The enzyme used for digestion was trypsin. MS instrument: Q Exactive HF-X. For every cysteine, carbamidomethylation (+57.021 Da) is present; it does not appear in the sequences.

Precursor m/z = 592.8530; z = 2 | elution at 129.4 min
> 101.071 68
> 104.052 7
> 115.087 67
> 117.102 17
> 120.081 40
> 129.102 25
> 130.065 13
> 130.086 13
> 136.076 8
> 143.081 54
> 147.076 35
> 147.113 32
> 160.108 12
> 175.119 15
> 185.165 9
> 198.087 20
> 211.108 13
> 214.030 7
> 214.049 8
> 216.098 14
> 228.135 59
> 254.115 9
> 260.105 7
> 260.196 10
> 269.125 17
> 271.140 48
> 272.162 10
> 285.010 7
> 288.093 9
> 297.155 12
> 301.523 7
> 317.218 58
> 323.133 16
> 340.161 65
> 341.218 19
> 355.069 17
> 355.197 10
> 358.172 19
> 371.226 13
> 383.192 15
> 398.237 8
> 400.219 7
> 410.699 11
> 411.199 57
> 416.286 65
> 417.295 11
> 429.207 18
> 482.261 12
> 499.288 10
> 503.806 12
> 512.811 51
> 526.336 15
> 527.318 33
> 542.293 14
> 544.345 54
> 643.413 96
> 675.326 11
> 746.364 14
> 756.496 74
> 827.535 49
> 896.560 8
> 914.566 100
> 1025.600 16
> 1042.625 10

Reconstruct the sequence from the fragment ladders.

Neutral mass 1183.691 Da (precursor m/z 592.8530, 2+).

y ions, from the C-terminus, starting at water plus a proton (19.018):
y1 147.113: +128.095 = K
y2 260.196: +113.083 = L/I
y3 317.218: +57.022 = G
y4 416.286: +99.068 = V
y5 544.345: +128.059 = Q
y6 643.413: +99.068 = V
y7 756.496: +113.083 = L/I
y8 827.535: +71.039 = A
y9 914.566: +87.031 = S
y10 1042.625: +128.059 = Q
MH+ - last y ion: 142.07 = possibly A + A

Series: b; read from: N-terminus; start: a proton (1.007):
b(n) 143.081: +142.074 = possibly A + A
b(n) 271.140: +128.059 = Q
b(n) 358.172: +87.032 = S
b(n) 429.207: +71.035 = A
b(n) 542.293: +113.086 = L/I

Putting the steps together: [142.074 Da]QSALVQVGLK. This is not a full sequence. I and L are not distinguished.

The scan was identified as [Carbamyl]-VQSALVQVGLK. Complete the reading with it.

142.074 = [Carbamyl]-V (calculated 142.074)
The whole peptide comes to 1183.692 Da, against 1183.691 measured.

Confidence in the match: 90%
What each peak is: 914.566 -> y9; 643.413 -> y6; 756.496 -> y7; 101.071 -> immonium Q; 115.087 -> a1; 416.286 -> y4; 340.161 -> b3-18; 228.135 -> int VQ; 317.218 -> y3; 411.199 -> b4-18; 544.345 -> y5; 143.081 -> b1; 512.811 -> y10-18^2; 827.535 -> y8; 271.140 -> b2; 527.318 -> y5-17; 147.113 -> y1; 129.102 -> y1-18; 198.087 -> int QS-18; 341.218 -> int LVQ; 358.172 -> b3; 429.207 -> b4; 1025.600 -> y10-17; 542.293 -> b5; 216.098 -> int QS; 130.086 -> y1-17; 371.226 -> int SALV; 260.196 -> y2; 1042.625 -> y10; 272.162 -> int SAL; 254.115 -> b2-17; 398.237 -> int QVGL; 896.560 -> y9-18; 400.219 -> int QSAL